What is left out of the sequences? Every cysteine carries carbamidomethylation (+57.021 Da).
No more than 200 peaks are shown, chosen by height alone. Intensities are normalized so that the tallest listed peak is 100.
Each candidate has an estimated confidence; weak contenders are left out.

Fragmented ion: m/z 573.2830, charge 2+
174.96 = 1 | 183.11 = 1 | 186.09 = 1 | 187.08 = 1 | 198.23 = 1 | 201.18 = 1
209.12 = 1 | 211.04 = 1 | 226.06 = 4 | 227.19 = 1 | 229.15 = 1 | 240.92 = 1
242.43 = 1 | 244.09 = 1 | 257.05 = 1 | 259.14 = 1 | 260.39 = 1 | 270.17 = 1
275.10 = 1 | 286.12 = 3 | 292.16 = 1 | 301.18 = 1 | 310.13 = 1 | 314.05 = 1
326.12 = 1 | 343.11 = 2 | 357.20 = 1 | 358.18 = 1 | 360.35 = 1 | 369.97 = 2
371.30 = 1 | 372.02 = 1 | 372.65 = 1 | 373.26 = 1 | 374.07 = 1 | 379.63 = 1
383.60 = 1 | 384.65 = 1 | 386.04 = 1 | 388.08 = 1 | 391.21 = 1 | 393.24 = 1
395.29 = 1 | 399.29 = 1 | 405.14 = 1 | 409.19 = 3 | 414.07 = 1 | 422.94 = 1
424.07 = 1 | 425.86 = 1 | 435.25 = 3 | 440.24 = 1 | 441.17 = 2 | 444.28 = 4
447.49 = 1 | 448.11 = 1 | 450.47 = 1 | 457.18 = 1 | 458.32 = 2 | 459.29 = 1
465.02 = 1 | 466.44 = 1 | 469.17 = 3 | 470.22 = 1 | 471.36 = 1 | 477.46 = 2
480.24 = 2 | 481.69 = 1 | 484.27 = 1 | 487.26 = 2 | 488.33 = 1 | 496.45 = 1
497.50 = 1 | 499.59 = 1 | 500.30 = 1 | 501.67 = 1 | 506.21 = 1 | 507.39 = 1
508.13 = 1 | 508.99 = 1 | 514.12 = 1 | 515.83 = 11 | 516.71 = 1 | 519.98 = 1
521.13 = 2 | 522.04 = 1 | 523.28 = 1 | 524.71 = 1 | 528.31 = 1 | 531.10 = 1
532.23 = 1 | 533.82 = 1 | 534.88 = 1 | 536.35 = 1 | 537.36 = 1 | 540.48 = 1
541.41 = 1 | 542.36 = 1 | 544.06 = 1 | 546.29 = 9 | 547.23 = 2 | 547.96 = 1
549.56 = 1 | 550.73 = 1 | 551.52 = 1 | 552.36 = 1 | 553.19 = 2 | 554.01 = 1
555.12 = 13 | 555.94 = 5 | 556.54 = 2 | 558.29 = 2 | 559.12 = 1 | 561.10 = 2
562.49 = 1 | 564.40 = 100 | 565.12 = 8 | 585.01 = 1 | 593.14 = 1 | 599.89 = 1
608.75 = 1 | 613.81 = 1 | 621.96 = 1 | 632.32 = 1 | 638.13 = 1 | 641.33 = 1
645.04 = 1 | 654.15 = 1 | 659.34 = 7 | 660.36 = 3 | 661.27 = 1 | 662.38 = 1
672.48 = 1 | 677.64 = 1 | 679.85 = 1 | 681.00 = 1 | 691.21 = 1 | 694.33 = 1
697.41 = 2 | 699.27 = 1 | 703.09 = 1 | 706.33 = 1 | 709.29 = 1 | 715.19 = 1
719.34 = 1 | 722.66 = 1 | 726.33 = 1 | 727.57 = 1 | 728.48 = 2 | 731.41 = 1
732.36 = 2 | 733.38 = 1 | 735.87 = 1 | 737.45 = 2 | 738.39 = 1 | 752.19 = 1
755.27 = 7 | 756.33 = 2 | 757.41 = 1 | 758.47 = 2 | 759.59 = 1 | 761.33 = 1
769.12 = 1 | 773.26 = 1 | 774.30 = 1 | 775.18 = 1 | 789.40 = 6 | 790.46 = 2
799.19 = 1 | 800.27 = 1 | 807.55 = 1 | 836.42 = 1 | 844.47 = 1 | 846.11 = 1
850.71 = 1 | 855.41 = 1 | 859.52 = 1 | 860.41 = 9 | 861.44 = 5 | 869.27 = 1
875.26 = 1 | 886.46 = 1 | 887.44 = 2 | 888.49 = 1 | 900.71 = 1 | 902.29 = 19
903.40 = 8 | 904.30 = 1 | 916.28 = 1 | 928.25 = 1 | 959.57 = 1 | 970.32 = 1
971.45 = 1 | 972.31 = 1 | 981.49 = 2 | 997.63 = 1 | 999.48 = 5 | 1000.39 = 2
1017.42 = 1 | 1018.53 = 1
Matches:
* EEEVLHYAR (0.99)
Molecular formula: C50H76N14O17; Theoretical neutral mass: 1144.5513 Da; Matched intensity: 36%; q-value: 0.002; Precursor neutral mass: 1144.551 Da; Residues the ladder does not order: Y7-R9
What each peak is: 409.19 (y3) | 444.28 (y7++) | 469.17 (b4-H2O) | 470.22 (b4-H2O isotope) | 546.29 (y4) | 547.23 (y4 isotope) | 564.40 (prec-H2O++) | 659.34 (y5) | 660.36 (y5 isotope) | 758.47 (y6) | 759.59 (y6 isotope) | 887.44 (y7) | 888.49 (y7 isotope) | 999.48 (y8-NH3) | 1000.39 (y8-NH3 isotope)

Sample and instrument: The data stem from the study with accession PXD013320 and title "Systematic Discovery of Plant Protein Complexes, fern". The sample was sourced from Ceratopteris richardii. Recorded for this sample: run type: fraction series; material: frond extract; extract: native extract, size exclusion chromatography. The peptides come from proteins digested with trypsin. The spectra were recorded on Orbitrap Fusion. Expect fragment mass errors of up to 0.5 m/z.